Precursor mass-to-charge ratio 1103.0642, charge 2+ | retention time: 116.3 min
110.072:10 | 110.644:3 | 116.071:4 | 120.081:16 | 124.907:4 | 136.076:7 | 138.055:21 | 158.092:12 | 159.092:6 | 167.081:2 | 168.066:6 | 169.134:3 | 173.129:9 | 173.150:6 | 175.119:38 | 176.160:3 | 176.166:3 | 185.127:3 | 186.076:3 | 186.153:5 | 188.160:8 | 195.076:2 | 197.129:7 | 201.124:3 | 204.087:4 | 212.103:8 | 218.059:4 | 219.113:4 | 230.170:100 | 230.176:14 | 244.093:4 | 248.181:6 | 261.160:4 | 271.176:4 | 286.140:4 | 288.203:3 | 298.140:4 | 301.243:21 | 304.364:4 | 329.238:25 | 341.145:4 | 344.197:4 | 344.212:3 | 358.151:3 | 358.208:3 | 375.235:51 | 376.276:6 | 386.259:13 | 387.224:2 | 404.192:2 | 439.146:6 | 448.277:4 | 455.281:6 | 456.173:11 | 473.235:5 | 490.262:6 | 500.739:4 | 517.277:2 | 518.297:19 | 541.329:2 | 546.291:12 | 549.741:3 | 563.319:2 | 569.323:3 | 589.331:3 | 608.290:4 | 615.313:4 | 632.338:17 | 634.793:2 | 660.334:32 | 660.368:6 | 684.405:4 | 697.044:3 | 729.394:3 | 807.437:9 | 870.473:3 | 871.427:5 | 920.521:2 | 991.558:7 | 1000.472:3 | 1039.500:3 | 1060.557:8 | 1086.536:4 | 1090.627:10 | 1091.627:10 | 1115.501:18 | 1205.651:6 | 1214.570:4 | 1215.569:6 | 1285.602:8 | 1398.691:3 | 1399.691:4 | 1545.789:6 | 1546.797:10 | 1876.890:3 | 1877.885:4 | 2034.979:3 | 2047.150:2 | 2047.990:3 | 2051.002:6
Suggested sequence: [+229.1629]-VGC[+57.0215]NPNEDVAIFAVDSLR [very high]
Molecular formula: C92[13C]4H154N25[15N]O31S | Monoisotopic mass: 2204.1099 Da | Share of listed intensity explained: 70% | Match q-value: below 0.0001 | Residues the ladder does not order: P5-N6
Ions assigned:
imm(F): 120.081
y1-NH3+: 158.092
internal SL-CO: 173.129
y1+: 175.119
internal AI: 185.127
internal SL: 201.124
internal NP: 212.103
internal GC[+57.0215]: 218.059
internal FA: 219.113
whole tag: 230.170
internal NE: 244.093
internal IF: 261.160
y2-NH3+: 271.176
internal DVA: 286.140
y2+: 288.203
a1+: 301.243
b1+: 329.238
internal PNE: 341.145
y3-NH3+: 358.208
y3+: 375.235
b2+: 386.259
internal PNED: 456.173
y4-NH3+: 473.235
y4+: 490.262
a3+: 518.297
b3+: 546.291
y5+: 589.331
a4+: 632.338
b4+: 660.334
y6+: 660.368
y7+: 807.437
b6+: 871.427
y8+: 920.521
y9+: 991.558
b7+: 1000.472
y10+: 1090.627
y10+ isotope: 1091.627
b8+: 1115.501
y11+: 1205.651
b9+: 1214.570
b9+ isotope: 1215.569
b10+: 1285.602
b11+: 1398.691
b11+ isotope: 1399.691
y14+: 1545.789
y14+ isotope: 1546.797
y17+: 1876.890
y17+ isotope: 1877.885

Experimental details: Species of origin: Homo sapiens. Experimental condition: run type: fraction series; material: cells; fraction: 4. Digestion protease: trypsin. The fragmentation method was HCD, and the measurements were made on Q Exactive HF.